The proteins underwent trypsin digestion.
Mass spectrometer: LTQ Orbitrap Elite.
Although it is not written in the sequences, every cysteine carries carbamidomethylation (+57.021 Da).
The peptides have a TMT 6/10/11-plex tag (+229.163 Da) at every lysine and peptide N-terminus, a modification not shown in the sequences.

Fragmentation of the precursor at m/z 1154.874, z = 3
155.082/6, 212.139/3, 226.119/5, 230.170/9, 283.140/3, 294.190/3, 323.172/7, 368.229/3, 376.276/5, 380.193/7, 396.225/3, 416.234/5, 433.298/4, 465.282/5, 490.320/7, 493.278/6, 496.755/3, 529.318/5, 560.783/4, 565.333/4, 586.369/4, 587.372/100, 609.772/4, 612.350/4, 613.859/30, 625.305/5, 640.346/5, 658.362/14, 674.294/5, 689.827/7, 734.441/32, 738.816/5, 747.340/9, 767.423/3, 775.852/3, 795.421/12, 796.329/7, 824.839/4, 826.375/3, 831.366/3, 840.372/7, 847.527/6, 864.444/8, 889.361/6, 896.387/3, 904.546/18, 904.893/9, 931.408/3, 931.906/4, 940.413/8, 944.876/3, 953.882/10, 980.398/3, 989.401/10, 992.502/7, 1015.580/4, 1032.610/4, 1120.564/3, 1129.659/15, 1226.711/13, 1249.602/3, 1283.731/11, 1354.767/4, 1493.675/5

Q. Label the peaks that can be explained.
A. y1+ +K 376.276, y2+ +G 433.298, y3+ +G 490.320, y4+ +P 587.372, y4++ 294.190, y5+ +F 734.441, y6+ +L 847.527, y7+ +G 904.546, y8+ +Q 1032.610, y9+ +P 1129.659, y9++ 565.333, y10+ +P 1226.711, y10++ 613.859, y11+ +G 1283.731, y12+ +A 1354.767, b2+ +GE 416.234, b3+ +L 529.318, b4+ +E 658.362, b5+ +H 795.421, b8++ +S[+79.9663]QQ 609.772, b9++ +E 674.294, b10++ +E 738.816, b11++ +D 796.329, b12++ +G 824.839, b13++ +E 889.361, b14++ +E 953.882, b15++ +A 989.401, y8-NH3+ 1015.580, b4-H2O+ 640.346, b6-H3PO4+ 864.444, b7-H3PO4+ 992.502, b7-H3PO4++ 496.755, b8-H3PO4+ 1120.564, b8-H3PO4++ 560.783, b9-H3PO4+ 1249.602, b9-H3PO4++ 625.305, b10-H3PO4++ 689.827, b11-H3PO4+ 1493.675, b11-H3PO4++ 747.340, b12-H3PO4++ 775.852, b13-H3PO4++ 840.372, b14-H3PO4++ 904.893, b14-H2O++ 944.876, b15-H3PO4++ 940.413, b15-H2O++ 980.398, a5+ 767.423, int(GP) 155.082, int(PQ) 226.119, int(PQG) 283.140, int(PPQ) 323.172, int(LEH) 380.193, int(PQGL) 396.225, int(PPQGL) 493.278, cleaved tag 230.170

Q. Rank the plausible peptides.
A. GELEHS[+79.9663]QQEEDGEEAMAGPPQGLFPGGK (99%)